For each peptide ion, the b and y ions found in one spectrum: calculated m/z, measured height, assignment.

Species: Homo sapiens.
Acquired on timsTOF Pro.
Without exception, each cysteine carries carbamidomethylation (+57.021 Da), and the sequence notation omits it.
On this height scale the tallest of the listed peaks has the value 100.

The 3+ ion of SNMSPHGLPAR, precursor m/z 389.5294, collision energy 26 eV
picco 246.1561: 62 = y2, picco 325.6903: 59 = y6++, picco 343.2088: 39 = y3, picco 374.2166: 73 = y7++
picco 417.7327: 73 = y8++, picco 456.2929: 38 = y4, picco 513.3143: 80 = y5, picco 540.2744: 57 = y10++
picco 650.3733: 76 = y6, picco 747.4260: 100 = y7, picco 834.4581: 34 = y8

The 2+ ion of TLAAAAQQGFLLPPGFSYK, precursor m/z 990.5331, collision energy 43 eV
picco 627.3461: 23 = b7, picco 698.3508: 52 = y6, picco 795.4036: 79 = y7, picco 908.4876: 100 = y8
picco 959.4945: 58 = b10, picco 1021.5717: 57 = y9, picco 1168.6401: 21 = y10, picco 1185.6626: 12 = b12

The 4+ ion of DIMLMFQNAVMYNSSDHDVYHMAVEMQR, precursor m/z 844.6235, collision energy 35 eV
picco 229.1183: 25 = b2, picco 303.1775: 47 = y2, picco 360.1588: 72 = b3, picco 434.2180: 30 = y3
picco 473.2428: 100 = b4, picco 501.2364: 37 = y8++, picco 563.2606: 28 = y4, picco 582.7681: 36 = y9++
picco 604.2833: 45 = b5, picco 662.3290: 41 = y5, picco 733.3661: 41 = y6, picco 751.3517: 24 = b6
picco 758.3452: 9 = y12++, picco 859.3747: 22 = y14++, picco 864.4066: 20 = y7, picco 902.8907: 53 = y15++
picco 959.9122: 31 = y16++, picco 1001.4655: 45 = y8, picco 1041.4438: 52 = y17++, picco 1106.9641: 28 = y18++
picco 1156.4983: 29 = y19++, picco 1163.5587: 41 = b10, picco 1164.5288: 31 = y9, picco 1192.0168: 32 = y20++
picco 1249.0383: 39 = y21++

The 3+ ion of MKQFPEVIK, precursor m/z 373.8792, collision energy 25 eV
picco 260.1427: 30 = b2, picco 260.1969: 23 = y2, picco 359.2653: 100 = y3, picco 388.2013: 86 = b3
picco 487.2624: 43 = b8++, picco 488.3079: 48 = y4, picco 535.2697: 37 = b4, picco 585.3607: 69 = y5
picco 632.3225: 41 = b5, picco 732.4291: 31 = y6, picco 860.4876: 38 = y7

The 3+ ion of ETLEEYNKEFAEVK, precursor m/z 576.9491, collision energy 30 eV
picco 231.0975: 22 = b2, picco 246.1812: 68 = y2, picco 344.1816: 55 = b3, picco 375.2238: 47 = y3
picco 425.7371: 18 = y7++, picco 446.2609: 48 = y4, picco 482.7585: 76 = y8++, picco 564.2902: 51 = y9++
picco 593.3293: 52 = y5, picco 602.2668: 57 = b5, picco 628.8115: 39 = y10++, picco 677.8117: 58 = b11++
picco 693.3328: 100 = y11++, picco 722.3719: 35 = y6, picco 749.8748: 45 = y12++, picco 765.3301: 59 = b6
picco 800.3987: 71 = y13++, picco 850.4669: 35 = y7, picco 964.5098: 40 = y8, picco 1127.5731: 33 = y9

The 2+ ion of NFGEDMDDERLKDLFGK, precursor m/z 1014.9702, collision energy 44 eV
picco 319.1401: 34 = b3, picco 351.2027: 76 = y3, picco 448.1827: 61 = b4, picco 464.2867: 83 = y4
picco 563.2096: 92 = b5, picco 579.3137: 75 = y5, picco 707.4086: 45 = y6, picco 809.2770: 46 = b7
picco 820.4927: 60 = y7, picco 924.3040: 14 = b8, picco 1105.6365: 31 = y9, picco 1450.6267: 21 = b12
picco 1565.6537: 100 = b13

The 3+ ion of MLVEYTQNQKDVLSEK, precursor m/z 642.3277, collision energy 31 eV
picco 245.1318: 29 = b2, picco 276.1554: 32 = y2, picco 344.2002: 25 = b3, picco 363.1874: 21 = y3
picco 476.2715: 68 = y4, picco 530.7853: 26 = y9++, picco 575.3399: 31 = y5, picco 594.8146: 37 = y10++
picco 645.3384: 42 = y11++, picco 690.3668: 13 = y6, picco 725.3558: 25 = b12++, picco 726.8701: 40 = y12++
picco 791.3914: 73 = y13++, picco 818.4618: 8 = y7, picco 840.9256: 100 = y14++, picco 897.4677: 23 = y15++
picco 1060.5634: 22 = y9, picco 1107.5139: 12 = b9, picco 1188.6219: 22 = y10

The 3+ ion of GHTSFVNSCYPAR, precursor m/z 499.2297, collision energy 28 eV
picco 296.1353: 54 = b3, picco 343.2088: 100 = y3, picco 383.1674: 50 = b4, picco 415.6932: 90 = b8++
picco 506.2722: 96 = y4, picco 530.2358: 53 = b5, picco 557.2609: 55 = y9++, picco 629.3042: 32 = b6
picco 666.3028: 29 = y5, picco 753.3348: 42 = y6, picco 830.3792: 23 = b8, picco 867.3777: 76 = y7

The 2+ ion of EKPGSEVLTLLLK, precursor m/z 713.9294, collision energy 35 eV
picco 373.2809: 100 = y3, picco 941.4938: 33 = b9, picco 1015.6398: 23 = y9, picco 1072.6613: 70 = y10
picco 1169.7140: 19 = y11

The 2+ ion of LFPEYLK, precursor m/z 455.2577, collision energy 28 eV
picco 260.1969: 43 = y2, picco 423.2602: 100 = y3, picco 552.3028: 51 = y4, picco 649.3555: 85 = y5
picco 796.4240: 40 = y6

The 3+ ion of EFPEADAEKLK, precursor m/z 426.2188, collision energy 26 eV
picco 260.1969: 56 = y2, picco 277.1183: 74 = b2, picco 352.2029: 64 = y6++, picco 387.7214: 100 = y7++
picco 388.2918: 61 = y3, picco 500.7691: 68 = y9++, picco 517.3344: 6 = y4, picco 588.3715: 98 = y5
picco 703.3985: 62 = y6, picco 774.4356: 52 = y7, picco 903.4782: 44 = y8

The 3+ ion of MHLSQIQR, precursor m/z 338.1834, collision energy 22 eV
picco 303.1775: 85 = y2, picco 382.1907: 90 = b3, picco 416.2616: 89 = y3, picco 469.2228: 100 = b4
picco 597.2814: 85 = b5

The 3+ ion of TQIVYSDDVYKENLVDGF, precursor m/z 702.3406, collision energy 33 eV
picco 230.1135: 100 = b2, picco 338.1347: 37 = y3, picco 343.1976: 57 = b3, picco 437.2031: 69 = y4
picco 442.2660: 58 = b4, picco 461.2375: 25 = y8++, picco 605.3293: 4 = b5, picco 692.3614: 26 = b6
picco 778.3674: 24 = b13++, picco 807.3883: 24 = b7, picco 832.3779: 21 = y14++, picco 834.9094: 47 = b14++
picco 921.4677: 67 = y8, picco 922.4153: 29 = b8, picco 970.4678: 21 = b17++, picco 1021.4836: 20 = b9
picco 1084.5310: 9 = y9, picco 1184.5470: 37 = b10, picco 1441.6846: 13 = b12

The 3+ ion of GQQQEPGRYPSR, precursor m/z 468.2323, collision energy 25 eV
picco 314.1459: 45 = b3, picco 368.1985: 76 = y6++, picco 416.7249: 73 = y7++, picco 442.2045: 21 = b4
picco 481.2462: 64 = y8++, picco 522.2671: 73 = y4, picco 545.2755: 100 = y9++, picco 609.3047: 73 = y10++
picco 614.7889: 66 = b11++, picco 832.4424: 31 = y7